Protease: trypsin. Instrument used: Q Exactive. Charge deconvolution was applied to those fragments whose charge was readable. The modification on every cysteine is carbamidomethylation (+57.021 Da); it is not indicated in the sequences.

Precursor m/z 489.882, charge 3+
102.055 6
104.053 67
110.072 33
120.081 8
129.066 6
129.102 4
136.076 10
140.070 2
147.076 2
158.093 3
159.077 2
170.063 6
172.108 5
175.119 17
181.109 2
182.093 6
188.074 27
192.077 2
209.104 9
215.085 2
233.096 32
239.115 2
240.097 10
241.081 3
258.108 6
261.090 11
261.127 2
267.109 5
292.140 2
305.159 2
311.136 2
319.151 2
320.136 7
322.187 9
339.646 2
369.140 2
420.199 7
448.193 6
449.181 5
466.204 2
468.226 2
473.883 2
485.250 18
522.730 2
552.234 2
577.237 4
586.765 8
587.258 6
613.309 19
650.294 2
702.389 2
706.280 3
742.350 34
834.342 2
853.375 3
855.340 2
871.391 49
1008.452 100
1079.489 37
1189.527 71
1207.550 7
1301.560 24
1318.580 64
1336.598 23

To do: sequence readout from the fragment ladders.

The 3+ precursor at m/z 489.882 corresponds to a neutral mass of 1466.624 Da.

y ions, from the C-terminus, starting at water plus a proton (19.018):
y1 175.119: +156.101 = R
y2 322.187: +147.068 = F
y3 485.250: +163.063 = Y
y4 613.309: +128.059 = Q
y5 742.350: +129.041 = E
y6 871.391: +129.041 = E
y7 1008.452: +137.061 = H
y8 1079.489: +71.037 = A
y9 1207.550: +128.061 = Q
y10 1336.598: +129.048 = E
The gap from the last y ion to the whole peptide (MH+) is 131.03, which corresponds to M

So the match is MEQAHEEQYFR, and its mass works out to 1466.625 Da.

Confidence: firm
Fragment matches: 1008.452 (y7), 1189.527 (y9-H2O), 104.053 (immonium M), 1318.580 (y10-H2O), 871.391 (y6), 1079.489 (y8), 742.350 (y5), 110.072 (immonium H), 233.096 (a2), 1336.598 (y10), 613.309 (y4), 485.250 (y3), 175.119 (y1), 261.090 (b2), 136.076 (immonium Y), 240.097 (internal-EQ-H2O), 322.187 (y2), 209.104 (internal-AH), 120.081 (immonium F), 1207.550 (y9), 102.055 (immonium E), 258.108 (internal-EQ), 267.109 (internal-HE), 853.375 (y6-H2O), 158.093 (y1-NH3), 311.136 (internal-YF), 466.204 (internal-EQAH), 181.109 (internal-AH-CO), 305.159 (y2-NH3), 239.115 (internal-HE-CO), 468.226 (y3-NH3)